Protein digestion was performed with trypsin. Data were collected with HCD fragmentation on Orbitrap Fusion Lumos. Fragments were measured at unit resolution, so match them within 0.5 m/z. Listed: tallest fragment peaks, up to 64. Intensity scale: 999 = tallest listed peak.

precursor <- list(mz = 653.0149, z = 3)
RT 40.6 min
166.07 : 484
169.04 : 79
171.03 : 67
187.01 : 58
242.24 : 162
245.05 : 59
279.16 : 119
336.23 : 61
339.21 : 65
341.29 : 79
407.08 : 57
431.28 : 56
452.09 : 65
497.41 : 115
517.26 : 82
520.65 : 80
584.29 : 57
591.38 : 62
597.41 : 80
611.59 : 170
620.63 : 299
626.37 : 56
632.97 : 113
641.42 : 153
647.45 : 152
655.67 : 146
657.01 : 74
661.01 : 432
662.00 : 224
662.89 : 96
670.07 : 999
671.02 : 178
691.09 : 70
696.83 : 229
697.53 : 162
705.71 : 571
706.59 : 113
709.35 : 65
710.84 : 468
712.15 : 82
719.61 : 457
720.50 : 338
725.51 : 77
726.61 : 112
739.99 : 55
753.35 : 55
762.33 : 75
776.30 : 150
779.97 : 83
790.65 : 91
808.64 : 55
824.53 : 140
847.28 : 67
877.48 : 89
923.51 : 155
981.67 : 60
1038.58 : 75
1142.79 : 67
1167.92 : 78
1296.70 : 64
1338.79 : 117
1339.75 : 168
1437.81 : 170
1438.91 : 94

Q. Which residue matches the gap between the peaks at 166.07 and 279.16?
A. Gap 113.09: leucine or isoleucine (L/I), residue mass 113.08.

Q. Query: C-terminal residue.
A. Phenylalanine (F)

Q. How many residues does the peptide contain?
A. The peptide has 19 residues.

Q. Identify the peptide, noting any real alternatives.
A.
  VPAAEKIDVDENGVIAGLF (confidence 99%)

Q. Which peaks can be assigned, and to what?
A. 670.07: b13++, 166.07: y1, 710.84: b14-H2O++ or b14-NH3++, 719.61: b14++, 661.01: b13-H2O++, 1437.81: b14, 923.51: b9, 641.42: b12++, 776.30: b15++, 824.53: b8, 279.16: y2, 1338.79: b13, 1438.91: b14 isotope, 790.65: y8, 1038.58: b10, 709.35: b7, 339.21: b4, 336.23: y3, 584.29: b11++